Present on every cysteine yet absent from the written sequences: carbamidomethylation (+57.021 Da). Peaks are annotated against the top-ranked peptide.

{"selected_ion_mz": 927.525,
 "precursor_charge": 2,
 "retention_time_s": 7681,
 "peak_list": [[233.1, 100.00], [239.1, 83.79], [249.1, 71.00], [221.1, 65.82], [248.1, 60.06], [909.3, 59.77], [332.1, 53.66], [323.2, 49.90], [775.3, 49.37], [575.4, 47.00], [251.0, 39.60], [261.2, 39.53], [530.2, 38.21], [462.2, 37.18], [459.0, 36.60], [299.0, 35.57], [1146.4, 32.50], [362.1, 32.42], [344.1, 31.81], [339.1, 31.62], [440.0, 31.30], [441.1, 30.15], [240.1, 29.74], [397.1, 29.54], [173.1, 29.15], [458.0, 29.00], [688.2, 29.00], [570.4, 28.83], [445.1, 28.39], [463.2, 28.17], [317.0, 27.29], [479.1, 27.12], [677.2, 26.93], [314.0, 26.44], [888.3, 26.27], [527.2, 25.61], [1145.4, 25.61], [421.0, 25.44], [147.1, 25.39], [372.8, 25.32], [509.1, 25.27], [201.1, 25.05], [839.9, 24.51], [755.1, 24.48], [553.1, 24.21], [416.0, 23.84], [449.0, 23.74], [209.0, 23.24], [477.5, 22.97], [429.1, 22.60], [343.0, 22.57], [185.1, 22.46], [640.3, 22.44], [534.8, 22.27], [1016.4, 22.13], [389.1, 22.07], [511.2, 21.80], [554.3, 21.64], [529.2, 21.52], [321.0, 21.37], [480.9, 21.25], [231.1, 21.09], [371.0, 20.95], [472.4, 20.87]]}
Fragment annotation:
* 233.1 = a2
* 248.1 = y2
* 775.3 = y7
* 575.4 = y5
* 261.2 = b2
* 462.2 = y4
* 362.1 = b3
* 344.1 = b3-H2O
* 688.2 = y6
* 445.1 = y8++ or y4-NH3
* 888.3 = y8
* 1145.4 = y10
* 147.1 = y1
* 509.1 = b4
* 1016.4 = y9
* 231.1 = y2-NH3
First choice: LFTFTVEQLSLIDVTK
ID confidence: confident
Close rivals: nothing close
Elemental formula: C87H140N18O26 | Theoretical neutral mass: 1853.0186 Da | Matched intensity: 29% | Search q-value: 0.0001

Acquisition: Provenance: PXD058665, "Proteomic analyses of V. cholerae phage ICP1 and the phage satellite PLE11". Organisms in this study: Vibrio cholerae O1 biovar El Tor str. N16961 and Vibrio phage ICP1_2006_E. Experimental condition: strain: ICP1_2006_Dha_E deltaCRISPR deltacas2-3; material: purified ICP1 virions; genotype: PLE-negative host; treatment: infection with ICP1_2006_Dha_E deltaCRISPR deltacas2-3 at MOI 2.5. The enzyme used for digestion was trypsin. The measurements used Orbitrap Fusion Lumos as the mass spectrometer and HCD for fragmentation. Fragment masses are of low resolution, good to about 0.5 m/z.